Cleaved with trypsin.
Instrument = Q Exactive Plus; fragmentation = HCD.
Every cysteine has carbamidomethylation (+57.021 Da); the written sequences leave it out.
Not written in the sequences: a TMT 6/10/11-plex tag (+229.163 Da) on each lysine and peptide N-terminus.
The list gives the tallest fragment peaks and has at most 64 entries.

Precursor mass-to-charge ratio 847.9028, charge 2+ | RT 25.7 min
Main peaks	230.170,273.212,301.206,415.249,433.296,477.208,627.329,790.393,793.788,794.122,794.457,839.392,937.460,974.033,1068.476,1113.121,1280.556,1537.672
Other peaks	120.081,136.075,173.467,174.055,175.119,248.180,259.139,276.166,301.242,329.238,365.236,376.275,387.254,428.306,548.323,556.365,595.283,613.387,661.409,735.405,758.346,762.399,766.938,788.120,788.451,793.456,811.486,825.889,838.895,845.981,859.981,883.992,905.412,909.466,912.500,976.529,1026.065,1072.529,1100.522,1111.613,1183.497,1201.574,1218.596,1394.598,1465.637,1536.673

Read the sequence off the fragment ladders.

Precursor (2+) at m/z 847.9028: neutral mass 1693.791 Da.

y ladder (C-terminus first), start = water + proton (19.018):
y1 175.119: +156.101 = R
y2 276.166: +101.047 = T
y? 595.283: +319.117 = a gap that this step does not resolve
y? 758.346: +163.063 = Y
y? 905.412: +147.066 = F
y? 1068.476: +163.064 = Y
y? 1183.497: +115.021 = D
y? 1280.556: +97.059 = P
y? 1394.598: +114.042 = N
Mass difference, last y ion to MH+: 300.20 = A with the terminal +229.16

The b ions, taken from the N-terminus, build up from a proton (1.007):
b1 301.206: +300.199 = A with the terminal +229.16
b2 415.249: +114.043 = N
b4 627.329: +212.080 = a gap that could be D + P
b5 790.393: +163.064 = Y
b6 937.460: +147.067 = F
b7 1100.522: +163.062 = Y
b8 1201.574: +101.052 = T
Spacing between the final b ion and MH+ minus water: 475.21 = a gap that this step does not resolve

The complement of y 276.166 lies 218.07 from b 1201.574: a gap that could be A + M(+15.99), or M + S

Partial sequence: ANPDYFYT[218.07]TR.

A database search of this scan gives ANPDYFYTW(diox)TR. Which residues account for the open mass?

Gap 218.07 -> W(diox) (218.069)
Peptide mass: 1693.794 Da (calculated).

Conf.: 90%
Matched peaks: y1 175.119 | y2 276.166 | y4 595.283 | y5 758.346 | y6 905.412 | y7 1068.476 | y8 1183.497 | y9 1280.556 | y10 1394.598 | b1 301.206 | b2 415.249 | b4 627.329 | b5 790.393 | b6 937.460 | b7 1100.522 | b8 1201.574 | y2-NH3 259.139 | y3-NH3 477.208 | a1 273.212 | a2 387.254 | a5 762.399 | a6 909.466 | a7 1072.529 | precursor-H2O++ 838.895 | precursor-NH3++ 839.392 | immonium F 120.081 | immonium Y 136.075 | intact tag 230.170